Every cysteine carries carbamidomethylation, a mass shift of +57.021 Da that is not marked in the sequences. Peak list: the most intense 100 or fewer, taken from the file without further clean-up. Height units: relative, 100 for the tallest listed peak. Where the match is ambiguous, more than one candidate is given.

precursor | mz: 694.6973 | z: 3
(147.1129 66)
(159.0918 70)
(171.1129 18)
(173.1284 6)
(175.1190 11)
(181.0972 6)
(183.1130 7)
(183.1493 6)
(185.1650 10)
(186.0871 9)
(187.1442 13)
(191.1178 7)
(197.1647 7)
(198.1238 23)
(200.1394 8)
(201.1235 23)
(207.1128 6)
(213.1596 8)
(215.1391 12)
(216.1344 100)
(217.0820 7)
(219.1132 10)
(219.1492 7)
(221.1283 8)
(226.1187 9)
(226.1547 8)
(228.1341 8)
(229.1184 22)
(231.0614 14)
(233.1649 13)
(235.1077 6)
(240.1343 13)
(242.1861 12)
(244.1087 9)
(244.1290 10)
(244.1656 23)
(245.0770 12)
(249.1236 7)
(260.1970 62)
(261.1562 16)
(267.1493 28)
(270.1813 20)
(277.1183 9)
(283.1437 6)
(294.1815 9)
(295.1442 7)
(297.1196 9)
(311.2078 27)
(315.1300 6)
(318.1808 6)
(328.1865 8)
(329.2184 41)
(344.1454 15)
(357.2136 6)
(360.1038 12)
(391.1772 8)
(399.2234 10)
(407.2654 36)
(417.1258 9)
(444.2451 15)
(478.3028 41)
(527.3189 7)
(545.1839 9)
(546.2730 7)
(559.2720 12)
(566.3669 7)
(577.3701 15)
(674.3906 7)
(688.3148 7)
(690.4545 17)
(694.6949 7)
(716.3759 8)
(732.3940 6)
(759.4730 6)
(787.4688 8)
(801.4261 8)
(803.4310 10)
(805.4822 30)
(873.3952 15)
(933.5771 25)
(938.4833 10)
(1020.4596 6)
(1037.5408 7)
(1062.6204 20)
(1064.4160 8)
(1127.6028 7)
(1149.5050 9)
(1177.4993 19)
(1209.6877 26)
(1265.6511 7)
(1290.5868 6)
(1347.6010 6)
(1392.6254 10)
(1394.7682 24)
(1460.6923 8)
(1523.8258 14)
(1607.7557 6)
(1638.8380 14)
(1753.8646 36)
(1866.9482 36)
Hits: {"SKIDDEGQFEKDLVAFLK": "confident"}
Modified residues: none
Calculated mass: 2081.0681 Da
Precursor error: +1.0 ppm
Protein's organism: Plasmodium falciparum
Precursor neutral mass: 2081.070 Da
Residues the ladder does not order: S1-K2, G7-Q8
Ion assignments: 216.1344 = b2; 147.1129 = y1; 260.1970 = y2; 329.2184 = b3; 478.3028 = y4; 1753.8646 = y15; 407.2654 = y3; 1866.9482 = y16; 805.4822 = y7; 311.2078 = b3-H2O; 1209.6877 = y10; 933.5771 = y8; 1394.7682 = y12; 198.1238 = b2-H2O; 201.1235 = internal ID-CO; 229.1184 = internal ID; 1062.6204 = y9; 171.1129 = internal VA; 690.4545 = y6; 344.1454 = internal IDD; 873.3952 = b8; 444.2451 = b4; 577.3701 = y5; 1638.8380 = y14; 231.0614 = internal DD; 360.1038 = internal DDE; 559.2720 = b5; 245.0770 = internal DE; 242.1861 = y2-H2O; 185.1650 = internal LV-CO; 244.1290 = internal KD; 219.1132 = internal AF; 399.2234 = internal DLVA; 1392.6254 = b12; 277.1183 = internal FE; 186.0871 = internal GQ; 1149.5050 = b10; 417.1258 = internal DDEG; 297.1196 = internal EGQ-H2O; 328.1865 = internal DLV; 787.4688 = y7-H2O; 213.1596 = internal LV; 688.3148 = b6; 217.0820 = internal DE-CO; 249.1236 = internal FE-CO; 694.6949 = parent+++; 191.1178 = internal AF-CO; 318.1808 = internal VAF; 1020.4596 = b9; 315.1300 = internal EGQ; 357.2136 = internal KID

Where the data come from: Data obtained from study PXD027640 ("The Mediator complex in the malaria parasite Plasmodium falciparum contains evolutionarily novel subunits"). The sample under study is from Plasmodium falciparum 3D7. Recorded for this sample: strain: 3D7; genotype: PfMed31 HA-tagged; treatment: bait: PfMed31-HA. Digestion was done with trypsin. The instrument was Q Exactive.